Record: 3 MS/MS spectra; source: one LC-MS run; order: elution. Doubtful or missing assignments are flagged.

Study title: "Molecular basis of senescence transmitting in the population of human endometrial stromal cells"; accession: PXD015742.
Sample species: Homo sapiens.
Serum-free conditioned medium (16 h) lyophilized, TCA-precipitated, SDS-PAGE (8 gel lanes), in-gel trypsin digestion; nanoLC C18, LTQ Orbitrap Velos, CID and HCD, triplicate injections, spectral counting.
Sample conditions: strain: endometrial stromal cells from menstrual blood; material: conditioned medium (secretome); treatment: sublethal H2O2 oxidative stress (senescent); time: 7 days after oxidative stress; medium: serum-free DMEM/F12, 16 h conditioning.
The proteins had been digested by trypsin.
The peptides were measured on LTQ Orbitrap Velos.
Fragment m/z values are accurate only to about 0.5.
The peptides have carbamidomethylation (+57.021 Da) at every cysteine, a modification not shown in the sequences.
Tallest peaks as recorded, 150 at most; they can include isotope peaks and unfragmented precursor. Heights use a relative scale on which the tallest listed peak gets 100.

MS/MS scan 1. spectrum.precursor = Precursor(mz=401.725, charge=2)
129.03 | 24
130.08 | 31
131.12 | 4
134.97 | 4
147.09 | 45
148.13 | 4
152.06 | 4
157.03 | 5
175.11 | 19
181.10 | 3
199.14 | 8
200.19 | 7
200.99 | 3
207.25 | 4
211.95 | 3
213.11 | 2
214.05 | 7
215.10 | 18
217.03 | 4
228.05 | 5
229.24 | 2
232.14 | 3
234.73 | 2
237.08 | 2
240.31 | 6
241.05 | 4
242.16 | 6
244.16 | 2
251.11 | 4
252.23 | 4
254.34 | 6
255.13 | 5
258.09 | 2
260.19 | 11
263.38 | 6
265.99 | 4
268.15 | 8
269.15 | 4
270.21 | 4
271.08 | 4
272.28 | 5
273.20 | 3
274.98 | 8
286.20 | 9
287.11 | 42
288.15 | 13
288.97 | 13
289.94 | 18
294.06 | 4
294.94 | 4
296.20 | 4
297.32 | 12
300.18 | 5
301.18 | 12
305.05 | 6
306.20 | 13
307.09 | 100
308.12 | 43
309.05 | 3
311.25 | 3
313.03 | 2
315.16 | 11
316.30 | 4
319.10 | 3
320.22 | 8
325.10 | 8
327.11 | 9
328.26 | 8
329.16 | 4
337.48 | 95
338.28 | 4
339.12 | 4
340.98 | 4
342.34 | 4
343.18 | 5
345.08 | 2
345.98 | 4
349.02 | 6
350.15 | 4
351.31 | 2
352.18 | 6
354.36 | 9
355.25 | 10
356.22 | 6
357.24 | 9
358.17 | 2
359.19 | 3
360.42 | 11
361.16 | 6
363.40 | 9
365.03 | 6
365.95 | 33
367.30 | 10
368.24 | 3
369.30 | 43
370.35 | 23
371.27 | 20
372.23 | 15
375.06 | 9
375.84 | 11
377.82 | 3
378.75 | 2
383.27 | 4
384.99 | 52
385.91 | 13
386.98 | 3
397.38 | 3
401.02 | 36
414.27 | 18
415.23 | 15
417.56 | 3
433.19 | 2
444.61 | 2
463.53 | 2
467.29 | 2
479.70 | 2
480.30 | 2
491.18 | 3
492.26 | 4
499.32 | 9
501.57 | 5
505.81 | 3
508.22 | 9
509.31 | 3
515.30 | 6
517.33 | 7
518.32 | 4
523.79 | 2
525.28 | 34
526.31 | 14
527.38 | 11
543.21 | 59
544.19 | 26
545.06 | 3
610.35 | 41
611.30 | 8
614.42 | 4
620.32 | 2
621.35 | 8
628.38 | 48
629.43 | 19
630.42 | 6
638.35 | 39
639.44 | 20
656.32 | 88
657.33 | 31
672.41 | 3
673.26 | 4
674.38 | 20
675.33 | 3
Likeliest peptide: SSDKPIR
Confidence: low
Fragment ions: 147.09 a2+, 175.11 b2+ or y1+, 288.15 y2+, 515.30 b5+, 610.35 b6-H2O+, 628.38 y5+, 629.43 y5+ isotope

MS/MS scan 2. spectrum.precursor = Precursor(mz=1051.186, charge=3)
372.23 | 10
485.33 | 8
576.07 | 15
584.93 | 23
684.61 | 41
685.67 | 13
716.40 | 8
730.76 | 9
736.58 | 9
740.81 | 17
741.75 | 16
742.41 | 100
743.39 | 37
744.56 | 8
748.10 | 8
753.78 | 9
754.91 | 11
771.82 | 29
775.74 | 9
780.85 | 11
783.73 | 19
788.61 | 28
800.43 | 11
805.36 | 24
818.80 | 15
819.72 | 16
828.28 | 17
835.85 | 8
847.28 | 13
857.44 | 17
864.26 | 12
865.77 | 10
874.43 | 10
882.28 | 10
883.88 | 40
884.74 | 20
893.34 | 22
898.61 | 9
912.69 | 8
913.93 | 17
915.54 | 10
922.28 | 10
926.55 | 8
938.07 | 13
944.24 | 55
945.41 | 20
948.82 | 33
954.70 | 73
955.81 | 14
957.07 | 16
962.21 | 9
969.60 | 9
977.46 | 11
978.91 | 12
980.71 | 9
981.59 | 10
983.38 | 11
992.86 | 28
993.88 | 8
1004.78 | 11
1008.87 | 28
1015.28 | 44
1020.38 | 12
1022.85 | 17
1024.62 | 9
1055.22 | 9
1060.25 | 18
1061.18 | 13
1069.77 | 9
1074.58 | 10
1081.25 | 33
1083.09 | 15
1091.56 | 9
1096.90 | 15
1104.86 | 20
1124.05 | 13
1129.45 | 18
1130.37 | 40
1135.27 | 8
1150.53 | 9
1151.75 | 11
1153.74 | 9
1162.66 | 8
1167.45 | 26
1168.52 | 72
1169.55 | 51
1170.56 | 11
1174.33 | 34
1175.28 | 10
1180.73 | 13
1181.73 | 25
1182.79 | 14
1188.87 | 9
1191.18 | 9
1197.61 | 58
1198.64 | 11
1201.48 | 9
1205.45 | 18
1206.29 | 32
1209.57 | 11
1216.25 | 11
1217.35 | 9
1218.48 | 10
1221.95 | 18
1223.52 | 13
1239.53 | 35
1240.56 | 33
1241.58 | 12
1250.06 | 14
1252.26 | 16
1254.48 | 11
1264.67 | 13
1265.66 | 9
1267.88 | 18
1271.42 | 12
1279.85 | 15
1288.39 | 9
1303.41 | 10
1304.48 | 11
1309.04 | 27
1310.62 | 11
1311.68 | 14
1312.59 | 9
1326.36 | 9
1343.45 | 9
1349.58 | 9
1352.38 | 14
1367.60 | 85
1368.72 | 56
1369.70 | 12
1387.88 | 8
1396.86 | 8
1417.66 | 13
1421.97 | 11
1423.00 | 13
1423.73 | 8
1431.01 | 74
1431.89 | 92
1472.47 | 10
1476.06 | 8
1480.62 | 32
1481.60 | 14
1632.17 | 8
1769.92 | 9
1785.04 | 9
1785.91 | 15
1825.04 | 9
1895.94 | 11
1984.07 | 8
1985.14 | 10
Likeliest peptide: QYPLFRPPAQWSSLLGAAHSSDYSMWR
Confidence: high
Elemental formula: C145H207N39O39S
Explained intensity: 33%
Taxon: Homo sapiens
Fragment ions: 584.93 y9++, 736.58 b12++, 740.81 y13++, 742.41 y5+, 743.39 y5+ isotope, 805.36 b6+, 857.44 y6+, 944.24 y7+, 945.41 y7+ isotope, 957.07 b17++, 977.46 y17++, 1104.86 b20++, 1150.53 y9-H2O+, 1168.52 y9+, 1169.55 y9+ isotope, 1174.33 y21++, 1239.53 y10+, 1240.56 y10+ isotope, 1252.26 y22++, 1310.62 y11+, 1349.58 y12-H2O+, 1367.60 y12+, 1368.72 y12+ isotope, 1387.88 b25-NH3++, 1431.01 y25++, 1480.62 y13+, 1481.60 y13+ isotope, 1785.04 b15+, 1984.07 b18+, 1985.14 b18+ isotope

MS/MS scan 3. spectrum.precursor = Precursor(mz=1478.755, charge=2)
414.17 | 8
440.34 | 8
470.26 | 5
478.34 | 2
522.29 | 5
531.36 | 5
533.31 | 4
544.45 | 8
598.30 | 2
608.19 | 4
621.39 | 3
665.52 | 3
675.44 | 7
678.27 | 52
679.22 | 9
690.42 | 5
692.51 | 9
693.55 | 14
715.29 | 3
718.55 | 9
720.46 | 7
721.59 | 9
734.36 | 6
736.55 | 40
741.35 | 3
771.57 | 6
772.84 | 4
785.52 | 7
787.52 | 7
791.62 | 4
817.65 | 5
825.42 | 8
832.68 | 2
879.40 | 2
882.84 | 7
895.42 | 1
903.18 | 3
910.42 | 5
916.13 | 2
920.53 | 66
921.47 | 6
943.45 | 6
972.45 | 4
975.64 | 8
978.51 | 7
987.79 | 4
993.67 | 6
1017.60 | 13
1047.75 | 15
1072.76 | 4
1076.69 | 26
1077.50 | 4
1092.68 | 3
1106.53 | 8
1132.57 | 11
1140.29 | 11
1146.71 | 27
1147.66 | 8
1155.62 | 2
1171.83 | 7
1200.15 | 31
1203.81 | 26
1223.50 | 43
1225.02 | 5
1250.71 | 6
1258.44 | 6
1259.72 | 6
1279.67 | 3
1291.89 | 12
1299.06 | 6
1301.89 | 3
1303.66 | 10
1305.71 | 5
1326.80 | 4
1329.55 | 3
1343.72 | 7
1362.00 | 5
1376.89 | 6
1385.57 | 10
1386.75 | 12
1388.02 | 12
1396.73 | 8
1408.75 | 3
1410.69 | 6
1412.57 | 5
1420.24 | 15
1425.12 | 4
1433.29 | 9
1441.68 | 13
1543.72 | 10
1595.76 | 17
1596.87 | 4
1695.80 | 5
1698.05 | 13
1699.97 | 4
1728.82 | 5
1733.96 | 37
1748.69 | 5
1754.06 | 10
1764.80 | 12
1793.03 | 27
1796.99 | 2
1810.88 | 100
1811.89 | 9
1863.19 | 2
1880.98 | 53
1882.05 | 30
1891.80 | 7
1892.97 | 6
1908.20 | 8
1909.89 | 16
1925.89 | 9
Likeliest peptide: LPIIDLAPVDVGGTDQEFGVEIGPVCFV
Confidence: medium
Alternative assignments: PLIIDLAPVDVGGTDQEFGVEIGPVCFV (very low)
These differ by one swap of neighbours.
Fragment ions, assuming the first: 621.39 y5+, 665.52 b6+, 678.27 y6+, 679.22 y6+ isotope, 718.55 b7-H2O+, 736.55 b7+, 791.62 y7+, 920.53 y8+, 921.47 y8+ isotope, 1047.75 b10+, 1076.69 y10+, 1077.50 y10+ isotope, 1146.71 b11+, 1147.66 b11+ isotope, 1203.81 b12+, 1223.50 y11+, 1343.72 b14-H2O+, 1362.00 b14+, 1595.76 y14+, 1596.87 y14+ isotope, 1733.96 b17+, 1754.06 y16+, 1810.88 y17+, 1811.89 y17+ isotope, 1880.98 b18+, 1882.05 b18+ isotope, 1909.89 y18+